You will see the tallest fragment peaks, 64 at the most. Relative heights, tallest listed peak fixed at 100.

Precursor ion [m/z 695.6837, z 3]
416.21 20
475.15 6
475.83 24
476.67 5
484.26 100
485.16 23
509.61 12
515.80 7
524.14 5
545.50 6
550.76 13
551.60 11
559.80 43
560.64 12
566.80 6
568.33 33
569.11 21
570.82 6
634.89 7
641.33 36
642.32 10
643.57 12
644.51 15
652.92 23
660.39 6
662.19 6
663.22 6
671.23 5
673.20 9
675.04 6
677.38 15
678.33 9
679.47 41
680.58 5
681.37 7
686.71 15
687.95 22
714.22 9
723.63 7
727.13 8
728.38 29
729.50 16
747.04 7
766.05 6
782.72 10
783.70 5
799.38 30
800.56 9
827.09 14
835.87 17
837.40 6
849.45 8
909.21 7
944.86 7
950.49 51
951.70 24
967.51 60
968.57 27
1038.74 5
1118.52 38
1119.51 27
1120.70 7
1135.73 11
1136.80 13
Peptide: TPADRGPSPAPAPAASPQPGSR, probability 90%
PTMs: none
Calculated monoisotopic mass: 2084.0399 Da
Species: Homo sapiens
Measured neutral mass: 2084.029 Da
Interpreted peaks:
416.21 20 y4
475.15 6 unassigned
475.83 24 b10 2+
476.67 5 unassigned
484.26 100 y10 2+
485.16 23 unassigned
509.61 12 unassigned
515.80 7 unassigned
524.14 5 unassigned
545.50 6 unassigned
550.76 13 b12-H2O 2+
551.60 11 unassigned
559.80 43 b12 2+
560.64 12 unassigned
566.80 6 unassigned
568.33 33 y12 2+
569.11 21 unassigned
570.82 6 unassigned
634.89 7 b14-H2O 2+
641.33 36 y6
642.32 10 y6 isotope
643.57 12 unassigned
644.51 15 unassigned
652.92 23 unassigned
660.39 6 unassigned
662.19 6 unassigned
663.22 6 unassigned
671.23 5 unassigned
673.20 9 unassigned
675.04 6 unassigned
677.38 15 b7-H2O
678.33 9 unassigned
679.47 41 b15 2+
680.58 5 unassigned
681.37 7 unassigned
686.71 15 unassigned
687.95 22 unassigned
714.22 9 unassigned
723.63 7 unassigned
727.13 8 unassigned
728.38 29 y7
729.50 16 y7 isotope
747.04 7 unassigned
766.05 6 unassigned
782.72 10 unassigned
783.70 5 unassigned
799.38 30 y8
800.56 9 y8 isotope
827.09 14 unassigned
835.87 17 b18 2+
837.40 6 unassigned
849.45 8 unassigned
909.21 7 unassigned
944.86 7 unassigned
950.49 51 b10
951.70 24 unassigned
967.51 60 y10
968.57 27 y10 isotope
1038.74 5 unassigned
1118.52 38 b12
1119.51 27 b12 isotope
1120.70 7 unassigned
1135.73 11 y12
1136.80 13 unassigned

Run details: Organism of origin: Homo sapiens. Peptides were produced with trypsin as the protease. Precursors were fragmented using CID; instrument: LTQ Orbitrap Velos. Expect fragment mass errors of up to 0.5 m/z.